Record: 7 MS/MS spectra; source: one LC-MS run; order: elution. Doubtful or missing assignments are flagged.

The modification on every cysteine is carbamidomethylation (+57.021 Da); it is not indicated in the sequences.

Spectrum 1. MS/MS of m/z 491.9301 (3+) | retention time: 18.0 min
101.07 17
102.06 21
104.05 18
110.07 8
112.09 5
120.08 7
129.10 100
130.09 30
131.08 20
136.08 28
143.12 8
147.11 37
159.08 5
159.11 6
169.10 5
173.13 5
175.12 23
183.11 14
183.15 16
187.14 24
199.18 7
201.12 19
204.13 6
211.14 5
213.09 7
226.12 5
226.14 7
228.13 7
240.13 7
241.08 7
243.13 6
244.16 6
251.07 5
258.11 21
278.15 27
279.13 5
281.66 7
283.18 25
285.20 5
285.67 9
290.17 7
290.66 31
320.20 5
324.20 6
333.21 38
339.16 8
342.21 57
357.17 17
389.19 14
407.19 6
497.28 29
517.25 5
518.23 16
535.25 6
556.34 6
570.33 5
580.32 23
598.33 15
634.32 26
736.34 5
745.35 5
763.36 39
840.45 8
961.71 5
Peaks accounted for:
147.11: y(1)
278.15: y(2)
407.19: y(3)
535.25: y(4)
634.32: y(5)
763.36: y(6)
285.20: b(2)
497.28: b(4)
598.33: b(5)
840.45: b(7)
129.10: y(1)-H2O
130.09: y(1)-NH3
389.19: y(3)-H2O
518.23: y(4)-NH3
745.35: y(6)-H2O
580.32: b(5)-H2O
290.66: b(5)-H2O++
570.33: a(5)
339.16: internal-EVQ-H2O
357.17: internal-EVQ
101.07: imm Q
102.06: imm E
104.05: imm M
112.09: imm R-NH3
Suggested sequence: RKPDTIEVQQ(deam)MK
Certainty: highly likely
Modifications: deamidation on Q10
Formula: C62H108N18O21S
Calculated mass: 1472.7657 Da
Matched intensity: 52%
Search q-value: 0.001

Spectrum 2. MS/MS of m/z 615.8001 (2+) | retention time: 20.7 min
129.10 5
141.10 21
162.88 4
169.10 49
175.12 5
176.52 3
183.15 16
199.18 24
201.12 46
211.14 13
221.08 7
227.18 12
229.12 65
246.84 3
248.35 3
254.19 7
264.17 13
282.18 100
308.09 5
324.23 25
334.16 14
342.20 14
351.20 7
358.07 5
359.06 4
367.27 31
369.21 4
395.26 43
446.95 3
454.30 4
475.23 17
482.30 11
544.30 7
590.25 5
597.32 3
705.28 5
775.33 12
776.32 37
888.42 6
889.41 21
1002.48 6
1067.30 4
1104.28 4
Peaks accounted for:
175.12: y(1)
475.23: y(4)
590.25: y(5)
705.28: y(6)
776.32: y(7)
889.41: y(8)
1002.48: y(9)
229.12: b(2)
342.20: b(3)
201.12: a(2)
Suggested sequence: VEIIAN(deam)DQ(deam)GNR
Certainty: about even
Other contenders: VEILAN(deam)DQ(deam)GNR, about even; VEIIAN(deam)DQGN(deam)R, less likely

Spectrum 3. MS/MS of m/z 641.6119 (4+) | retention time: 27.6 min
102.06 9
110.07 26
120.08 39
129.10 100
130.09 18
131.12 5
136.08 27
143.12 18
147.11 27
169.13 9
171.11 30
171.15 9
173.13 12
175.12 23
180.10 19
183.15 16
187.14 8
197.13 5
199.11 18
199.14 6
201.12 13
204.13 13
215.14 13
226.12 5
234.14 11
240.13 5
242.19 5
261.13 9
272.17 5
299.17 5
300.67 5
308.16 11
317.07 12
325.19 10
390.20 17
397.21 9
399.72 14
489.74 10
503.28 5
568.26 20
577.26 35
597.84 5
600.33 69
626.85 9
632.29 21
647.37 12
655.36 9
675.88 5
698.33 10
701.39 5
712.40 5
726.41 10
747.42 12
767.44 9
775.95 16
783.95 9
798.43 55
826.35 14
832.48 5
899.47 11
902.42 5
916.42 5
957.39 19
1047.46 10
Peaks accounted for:
147.11: y(1)
204.13: y(2)
390.20: y(4)
503.28: y(5)
600.33: y(6)
300.67: y(6)++
701.39: y(7)
798.43: y(8)
399.72: y(8)++
242.19: b(2)
747.42: b(6)
597.84: b(10)++
647.37: b(11)++
775.95: b(14)++
832.48: b(15)++
129.10: y(1)-H2O
130.09: y(1)-NH3
675.88: y(14)-H2O++
397.21: internal-TPTP
102.06: imm E
110.07: imm H
136.08: imm Y
Suggested sequence: LKHRPDGKYVVVTGITPTPLGEGK selected as M+1
Certainty: almost certain
Modifications: none
Formula: C116H192N32O33
Calculated mass: 2561.4330 Da
Matched intensity: 47%
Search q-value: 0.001
From protein: C-1-tetrahydrofolate synthase, cytoplasmic (MTHFD1, P11586)

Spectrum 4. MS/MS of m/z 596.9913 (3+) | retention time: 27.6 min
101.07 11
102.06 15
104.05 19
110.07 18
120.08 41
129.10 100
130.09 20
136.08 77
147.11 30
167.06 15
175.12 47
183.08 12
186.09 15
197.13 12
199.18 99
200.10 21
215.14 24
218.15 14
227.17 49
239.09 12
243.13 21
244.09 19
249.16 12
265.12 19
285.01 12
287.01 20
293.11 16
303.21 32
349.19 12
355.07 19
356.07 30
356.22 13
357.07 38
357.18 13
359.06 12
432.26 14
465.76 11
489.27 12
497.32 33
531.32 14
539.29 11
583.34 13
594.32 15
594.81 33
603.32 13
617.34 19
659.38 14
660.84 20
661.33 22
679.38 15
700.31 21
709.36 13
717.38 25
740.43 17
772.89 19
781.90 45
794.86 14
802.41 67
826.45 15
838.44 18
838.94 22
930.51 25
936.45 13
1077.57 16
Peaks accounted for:
175.12: y(1)
303.21: y(2)
432.26: y(3)
489.27: y(4)
617.34: y(5)
802.41: y(7)
930.51: y(8)
465.76: y(8)++
1077.57: y(9)
539.29: y(9)++
603.32: y(10)++
660.84: y(11)++
717.38: y(12)++
781.90: y(13)++
838.44: y(14)++
227.17: b(2)
356.22: b(3)
594.81: y(10)-NH3++
772.89: y(13)-H2O++
199.18: a(2)
186.09: internal-GQ
215.14: internal-LE-CO
243.13: internal-LE
244.09: internal-DQ
357.18: internal-LDQ
101.07: imm Q
102.06: imm E
120.08: imm F
661.33: y(11)++ iso1
Suggested sequence: ILELDQFKGQQGQ(deam)KR
Certainty: almost certain
Modifications: deamidation on Q13
Formula: C78H129N23O25
Calculated mass: 1787.9530 Da
Matched intensity: 50%
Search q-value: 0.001
From protein: X-ray repair cross-complementing protein 6 (XRCC6, P12956)

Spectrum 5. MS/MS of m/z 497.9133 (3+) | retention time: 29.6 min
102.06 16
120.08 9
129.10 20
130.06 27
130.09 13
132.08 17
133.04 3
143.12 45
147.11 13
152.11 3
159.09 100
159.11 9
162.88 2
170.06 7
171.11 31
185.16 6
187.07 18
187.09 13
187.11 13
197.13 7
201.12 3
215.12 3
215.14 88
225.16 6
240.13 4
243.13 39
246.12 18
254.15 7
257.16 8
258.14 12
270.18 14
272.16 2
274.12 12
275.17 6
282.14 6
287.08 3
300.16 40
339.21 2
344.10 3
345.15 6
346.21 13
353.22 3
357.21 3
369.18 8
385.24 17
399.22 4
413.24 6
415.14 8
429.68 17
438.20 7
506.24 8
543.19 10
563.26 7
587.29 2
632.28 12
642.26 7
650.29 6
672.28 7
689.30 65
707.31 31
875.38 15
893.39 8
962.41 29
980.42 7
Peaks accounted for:
147.11: y(1)
275.17: y(2)
346.21: y(3)
506.24: y(4)
563.26: y(5)
650.29: y(6)
707.31: y(7)
893.39: y(8)
980.42: y(9)
243.13: b(2)
300.16: b(3)
413.24: b(4)
129.10: y(1)-H2O
130.09: y(1)-NH3
257.16: y(2)-H2O
258.14: y(2)-NH3
632.28: y(6)-H2O
689.30: y(7)-H2O
345.15: y(7)-H2O++
875.38: y(8)-H2O
438.20: y(8)-H2O++
962.41: y(9)-H2O
282.14: b(3)-H2O
215.14: a(2)
272.16: a(3)
385.24: a(4)
143.12: internal-GI-CO
159.11: internal-VS-CO
171.11: internal-GI
187.07: internal-Q(deam)G
187.11: internal-VS
246.12: internal-SW-CO
270.18: internal-GIV
274.12: internal-SW
357.21: internal-GIVS
399.22: internal-Q(deam)GIV
133.04: imm C(cam)
159.09: imm W
Suggested sequence: LQ(deam)GIVSWGSGCAQK
Certainty: almost certain
Modifications: deamidation on Q2
Formula: C64H102N18O21S
Calculated mass: 1490.7188 Da
Matched intensity: 79%
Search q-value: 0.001
From protein: Serine protease 1 (PRSS1, P00760)

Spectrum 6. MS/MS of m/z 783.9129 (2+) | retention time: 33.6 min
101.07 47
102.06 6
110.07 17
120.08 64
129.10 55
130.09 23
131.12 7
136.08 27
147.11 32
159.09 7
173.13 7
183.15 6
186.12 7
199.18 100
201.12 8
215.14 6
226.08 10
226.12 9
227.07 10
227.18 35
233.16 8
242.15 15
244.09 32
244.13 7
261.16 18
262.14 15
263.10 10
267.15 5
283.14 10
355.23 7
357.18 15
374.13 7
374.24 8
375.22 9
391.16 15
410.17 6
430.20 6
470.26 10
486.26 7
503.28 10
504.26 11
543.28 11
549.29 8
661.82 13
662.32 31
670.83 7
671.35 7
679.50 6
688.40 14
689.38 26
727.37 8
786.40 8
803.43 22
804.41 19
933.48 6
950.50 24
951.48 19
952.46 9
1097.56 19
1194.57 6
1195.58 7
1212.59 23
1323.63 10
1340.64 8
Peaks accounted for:
147.11: y(1)
262.14: y(2)
375.22: y(3)
504.26: y(4)
689.38: y(6)
803.43: y(7)
950.50: y(8)
1097.56: y(9)
549.29: y(9)++
1212.59: y(10)
1340.64: y(11)
670.83: y(11)++
727.37: y(12)++
227.18: b(2)
355.23: b(3)
470.26: b(4)
129.10: y(1)-H2O
130.09: y(1)-NH3
244.13: y(2)-H2O
486.26: y(4)-H2O
786.40: y(7)-NH3
1194.57: y(10)-H2O
1323.63: y(11)-NH3
661.82: y(11)-H2O++
662.32: y(11)-NH3++
199.18: a(2)
186.12: internal-GK
242.15: internal-LQ
244.09: internal-QD
263.10: internal-DF
357.18: internal-LQD
391.16: internal-QDF
410.17: internal-DFF
101.07: imm Q
102.06: imm E
120.08: imm F
1195.58: y(10)-H2O iso1
Suggested sequence: LLQDFFNGKELN(deam)K
Certainty: about even
Other contenders: LLQDFFN(deam)GKELNK, less likely

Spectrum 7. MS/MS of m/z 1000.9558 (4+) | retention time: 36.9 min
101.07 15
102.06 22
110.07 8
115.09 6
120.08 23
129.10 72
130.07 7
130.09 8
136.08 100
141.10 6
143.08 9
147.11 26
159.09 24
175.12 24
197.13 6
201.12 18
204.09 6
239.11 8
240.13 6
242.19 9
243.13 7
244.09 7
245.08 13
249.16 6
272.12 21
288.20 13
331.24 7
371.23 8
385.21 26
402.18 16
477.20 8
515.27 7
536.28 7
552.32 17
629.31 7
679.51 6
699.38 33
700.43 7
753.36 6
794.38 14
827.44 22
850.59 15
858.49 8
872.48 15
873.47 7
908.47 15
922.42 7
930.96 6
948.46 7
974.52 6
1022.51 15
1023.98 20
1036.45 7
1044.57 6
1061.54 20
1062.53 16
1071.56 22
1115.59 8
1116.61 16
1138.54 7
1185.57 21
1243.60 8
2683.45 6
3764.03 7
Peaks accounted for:
175.12: y(1)
552.32: y(4)
699.38: y(5)
827.44: y(6)
974.52: y(7)
1071.56: y(8)
536.28: y(8)++
930.96: y(15)++
1023.98: y(16)++
242.19: b(2)
371.23: b(3)
629.31: b(5)
1036.45: b(8)
244.09: internal-GEG
101.07: imm Q
102.06: imm E
120.08: imm F
136.08: imm Y
159.09: imm W
Suggested sequence: LKEEEDEYETSGEGQDIWDM(ox)LDKGNPFQFYLTR selected as M+2
Certainty: about even
Other contenders: LKEEEDEYETSGEGQDIWDM(ox)LDKGN(deam)PFQFYLTR selected as M+1, less likely
From protein: Tyrosyl-DNA phosphodiesterase 1 (TDP1, Q9NUW8)

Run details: Taxon: Homo sapiens. Anti-FLAG immunoprecipitation of FLAG-TDP1 from MCF-7 cells; gel band reduced (TCEP), alkylated (iodoacetamide), in-gel trypsin digestion, C18 cleanup; label-free LC-MS/MS on a Q Exactive. The protease used was trypsin. The instrument in this experiment was Q Exactive; ions were fragmented by HCD.